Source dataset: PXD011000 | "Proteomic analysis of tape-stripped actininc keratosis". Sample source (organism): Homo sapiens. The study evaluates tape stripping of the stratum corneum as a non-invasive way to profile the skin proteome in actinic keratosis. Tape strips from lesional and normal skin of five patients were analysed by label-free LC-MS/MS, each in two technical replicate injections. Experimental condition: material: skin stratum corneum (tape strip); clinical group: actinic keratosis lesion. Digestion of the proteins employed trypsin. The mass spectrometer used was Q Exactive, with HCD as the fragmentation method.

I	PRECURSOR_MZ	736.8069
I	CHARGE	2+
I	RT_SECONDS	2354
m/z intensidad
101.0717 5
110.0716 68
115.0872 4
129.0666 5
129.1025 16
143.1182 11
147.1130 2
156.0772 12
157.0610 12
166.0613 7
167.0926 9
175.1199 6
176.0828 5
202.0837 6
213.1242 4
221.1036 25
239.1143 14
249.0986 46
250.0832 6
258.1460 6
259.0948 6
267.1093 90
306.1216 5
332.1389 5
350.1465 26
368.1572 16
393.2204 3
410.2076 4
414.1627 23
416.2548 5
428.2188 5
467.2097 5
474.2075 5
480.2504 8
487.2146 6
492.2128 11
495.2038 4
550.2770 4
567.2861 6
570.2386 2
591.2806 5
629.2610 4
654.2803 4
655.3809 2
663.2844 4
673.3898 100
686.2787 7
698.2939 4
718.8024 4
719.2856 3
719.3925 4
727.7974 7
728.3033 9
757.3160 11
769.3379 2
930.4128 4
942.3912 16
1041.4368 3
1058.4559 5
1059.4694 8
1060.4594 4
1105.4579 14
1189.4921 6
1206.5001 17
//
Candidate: EHTYGQAGSQHEE
Reliability: firm
Close rivals: nothing close
PTMs: none | Chemical formula: C60H85N19O25 | Theoretical neutral mass: 1471.5964 Da | Share of listed intensity explained: 55% | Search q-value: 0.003 | Protein match: Filaggrin-2 (FLG2, Q5D862) | Position in protein: 1596-1608 | Species: Homo sapiens | Specificity: one end was not made by the enzyme | Residues the ladder does not order: E1-H2, G5-Q6, S9-Q10, H11-E12
Marked peaks: [(267.11, "b2"), (110.07, "imm(H)"), (249.10, "b2-H2O"), (350.15, "b3-H2O"), (414.16, "y3"), (1206.50, "y11"), (368.16, "b3"), (942.39, "y9"), (239.11, "a2"), (1105.46, "y10"), (757.32, "y7"), (728.30, "precursor-NH3^2"), (1059.47, "b10"), (727.80, "precursor-H2O^2"), (686.28, "y6"), (1189.49, "y11-NH3"), (259.09, "y2-H2O"), (101.07, "imm(Q)"), (129.07, "int. AG"), (698.29, "b6-H2O"), (629.26, "y5"), (654.28, "b12-H2O^2"), (663.28, "b12^2"), (1041.44, "b10-H2O"), (570.24, "b5-H2O"), (769.34, "b7-H2O")]